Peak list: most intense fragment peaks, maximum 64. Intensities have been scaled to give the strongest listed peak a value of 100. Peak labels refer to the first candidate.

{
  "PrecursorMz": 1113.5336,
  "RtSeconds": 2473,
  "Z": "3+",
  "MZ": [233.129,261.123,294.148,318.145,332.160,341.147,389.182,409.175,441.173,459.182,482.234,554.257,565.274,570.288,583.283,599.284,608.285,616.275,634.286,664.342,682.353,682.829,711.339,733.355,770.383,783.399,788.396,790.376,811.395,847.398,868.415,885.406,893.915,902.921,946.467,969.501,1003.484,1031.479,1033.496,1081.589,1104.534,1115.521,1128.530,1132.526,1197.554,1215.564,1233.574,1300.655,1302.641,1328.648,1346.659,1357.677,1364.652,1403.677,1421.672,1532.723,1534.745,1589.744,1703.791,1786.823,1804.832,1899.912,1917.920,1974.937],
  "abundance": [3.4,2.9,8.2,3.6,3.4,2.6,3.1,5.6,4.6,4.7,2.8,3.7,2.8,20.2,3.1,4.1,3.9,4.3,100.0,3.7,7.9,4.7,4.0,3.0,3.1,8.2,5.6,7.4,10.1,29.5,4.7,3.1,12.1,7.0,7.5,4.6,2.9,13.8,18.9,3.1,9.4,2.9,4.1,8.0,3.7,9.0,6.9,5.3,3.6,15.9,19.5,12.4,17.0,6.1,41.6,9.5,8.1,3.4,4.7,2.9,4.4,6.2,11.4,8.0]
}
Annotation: 233.13 -> internal PY-CO; 261.12 -> internal PY; 294.15 -> y2; 318.15 -> internal GPY; 332.16 -> internal PYA; 341.15 -> internal PQD; 389.18 -> internal GPYA; 409.18 -> y3; 482.23 -> b5; 565.27 -> b6-H2O; 570.29 -> y5-CH4SO; 583.28 -> b6; 608.29 -> b12-H2O++; 616.28 -> y5-H2O; 634.29 -> y5; 664.34 -> b7-H2O; 682.35 -> b7; 682.83 -> y13++; 711.34 -> y14++; 733.36 -> y6; 783.40 -> a8; 790.38 -> y7; 811.40 -> b8; 847.40 -> y8; 868.42 -> b9; 893.92 -> b18-H2O++; 902.92 -> b18++; 946.47 -> y9; 969.50 -> y10-CH4SO; 1003.48 -> a10; 1031.48 -> b10; 1033.50 -> y10; 1104.53 -> y11; 1132.53 -> b11; 1215.56 -> b12-H2O; 1233.57 -> b12; 1300.66 -> y13-CH4SO; 1328.65 -> b13-H2O; 1346.66 -> b13; 1357.68 -> y14-CH4SO; 1364.65 -> y13; 1403.68 -> b14; 1421.67 -> y14; 1532.72 -> b15; 1534.75 -> y15; 1589.74 -> b16; 1703.79 -> b17; 1786.82 -> b18-H2O; 1804.83 -> b18; 1899.91 -> b19-H2O; 1917.92 -> b19; 1974.94 -> b20
Call: VGSHTTVEGYTTIGEGNTIGPYASVGGVPQDM[+15.9949]K
Certainty: firm, 99%
Chemical formula: C143H224N38O52S | Precursor mass error: +0.5 ppm | Matched intensity: 92% | Cleavages seen: 25 of 32 | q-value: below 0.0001 | Source protein: Acyl-[acyl-carrier-protein]--UDP-N-acetylglucosamine O-acyltransferase (lpxA, Q0KA28) | Location: 40-72 | Species: Cupriavidus necator | Precursor neutral mass: 3337.579 Da

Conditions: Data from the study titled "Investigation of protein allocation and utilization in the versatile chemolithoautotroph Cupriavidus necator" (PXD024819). Sample source (organism): Cupriavidus necator H16. Recorded for this sample: strain: H16 (DSM 428); genome: GCA_000009285.2; material: whole cells; setting: chemostat steady state; medium: minimal medium, ammonium limitation (fructose carbon source); dilution rate: 0.20 per hour. enzyme=trypsin. Instrument and fragmentation method: Q Exactive HF, HCD.